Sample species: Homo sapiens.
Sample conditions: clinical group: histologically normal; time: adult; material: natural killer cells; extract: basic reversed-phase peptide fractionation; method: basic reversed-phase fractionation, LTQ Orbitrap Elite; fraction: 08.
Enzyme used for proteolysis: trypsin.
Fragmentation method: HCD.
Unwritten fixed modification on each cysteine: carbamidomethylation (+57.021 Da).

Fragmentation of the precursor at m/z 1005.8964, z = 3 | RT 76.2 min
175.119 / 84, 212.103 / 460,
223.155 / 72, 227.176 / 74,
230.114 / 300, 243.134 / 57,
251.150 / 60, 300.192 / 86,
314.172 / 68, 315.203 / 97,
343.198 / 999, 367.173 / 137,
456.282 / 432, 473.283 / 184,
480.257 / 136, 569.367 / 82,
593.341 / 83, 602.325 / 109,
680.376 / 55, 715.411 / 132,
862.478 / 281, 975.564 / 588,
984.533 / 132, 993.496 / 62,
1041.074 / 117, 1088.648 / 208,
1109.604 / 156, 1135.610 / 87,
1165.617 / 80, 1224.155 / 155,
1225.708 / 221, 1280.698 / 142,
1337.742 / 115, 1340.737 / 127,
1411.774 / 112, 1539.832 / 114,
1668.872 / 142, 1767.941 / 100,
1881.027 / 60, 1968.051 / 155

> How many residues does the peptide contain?
27 amino acid residues.

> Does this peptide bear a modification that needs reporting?
Yes; carbamylation on the N-terminus.

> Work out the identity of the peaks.
175.119 y1; 473.283 y5; 602.325 y6; 715.411 y7; 862.478 y8; 975.564 y9; 1088.648 y10; 1225.708 y11; 1340.737 y12; 1411.774 y13; 1539.832 y14; 1668.872 y15; 1767.941 y16; 1881.027 y17; 1968.051 y18; 984.533 y18++; 1041.074 y19++; 1109.604 y20++; 1224.155 y22++; 1280.698 y23++; 230.114 b2; 343.198 b3; 456.282 b4; 569.367 b5; 212.103 b2-H2O; 315.203 a3; 223.155 int. HL-CO; 227.176 int. LL; 243.134 int. LE; 251.150 int. HL; 300.192 int. SLV; 367.173 int. TQH; 480.257 int. ITQH

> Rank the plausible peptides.
[+43.0058]-SVLLITQHLSLVEQADHILFLEGGAIR
Posterior probability: 0.99

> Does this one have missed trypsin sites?
It has none.